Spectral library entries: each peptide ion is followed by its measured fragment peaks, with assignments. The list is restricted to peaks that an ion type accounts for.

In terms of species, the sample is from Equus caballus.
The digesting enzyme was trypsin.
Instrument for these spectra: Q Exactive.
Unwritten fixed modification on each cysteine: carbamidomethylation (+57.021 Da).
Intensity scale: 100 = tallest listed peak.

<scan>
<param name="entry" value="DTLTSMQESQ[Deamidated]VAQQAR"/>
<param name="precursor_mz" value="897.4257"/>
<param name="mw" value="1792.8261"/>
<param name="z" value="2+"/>
<mz>1363.628 1276.593 1145.559 1017.500 888.455 672.379 573.313 500.235 312.155 246.157 217.082 199.072 175.119</mz>
<I>61 60 97 100 88 48 72 42 84 44 89 25 44</I>
<ann>"y12" "y11" "y10" "y9" "y8" "y6" "y5" "b5-H2O" "b3-H2O" "y2" "b2" "b2-H2O" "y1"</ann>
</scan>
ID confidence: 0.95